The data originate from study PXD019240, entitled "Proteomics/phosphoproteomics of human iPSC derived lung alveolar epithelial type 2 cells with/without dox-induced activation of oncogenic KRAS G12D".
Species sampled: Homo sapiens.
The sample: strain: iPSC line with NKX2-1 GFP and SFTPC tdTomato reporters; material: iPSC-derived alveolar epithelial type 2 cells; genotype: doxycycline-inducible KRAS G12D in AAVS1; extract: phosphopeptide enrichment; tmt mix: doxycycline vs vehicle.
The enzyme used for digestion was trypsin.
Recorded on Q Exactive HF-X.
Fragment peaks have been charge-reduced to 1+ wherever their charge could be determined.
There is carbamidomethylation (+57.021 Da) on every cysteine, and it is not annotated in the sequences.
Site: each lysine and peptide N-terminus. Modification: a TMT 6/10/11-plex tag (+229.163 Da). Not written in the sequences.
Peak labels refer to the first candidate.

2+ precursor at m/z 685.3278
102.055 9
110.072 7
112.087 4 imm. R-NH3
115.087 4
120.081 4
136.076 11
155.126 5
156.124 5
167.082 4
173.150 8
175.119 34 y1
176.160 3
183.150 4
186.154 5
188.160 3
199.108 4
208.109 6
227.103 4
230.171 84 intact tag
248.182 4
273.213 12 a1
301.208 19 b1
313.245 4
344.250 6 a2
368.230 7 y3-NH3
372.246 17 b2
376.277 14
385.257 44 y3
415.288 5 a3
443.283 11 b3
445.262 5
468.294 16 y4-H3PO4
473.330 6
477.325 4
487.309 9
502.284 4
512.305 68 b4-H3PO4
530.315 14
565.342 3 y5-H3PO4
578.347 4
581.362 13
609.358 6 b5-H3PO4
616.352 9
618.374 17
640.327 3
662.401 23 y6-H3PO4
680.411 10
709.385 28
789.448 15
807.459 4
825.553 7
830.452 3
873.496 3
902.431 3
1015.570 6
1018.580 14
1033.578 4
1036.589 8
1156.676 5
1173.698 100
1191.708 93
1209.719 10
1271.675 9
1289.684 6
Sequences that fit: {"AAAS(+79.97)PPT(+79.97)PIR": "confident, 99%"}
PTMs: phosphorylation on S4 and phosphorylation on T7 | Elemental formula: C51[13C]4H95N14[15N]O21P2 | Monoisotopic mass: 1368.6407 Da | Mass error: +0.3 ppm | Explained intensity: 41% | Bond coverage: 5 of 9 | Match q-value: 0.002 | Measured neutral mass: 1368.641 Da | Stretches of unproven order: S4-T7, P8-I9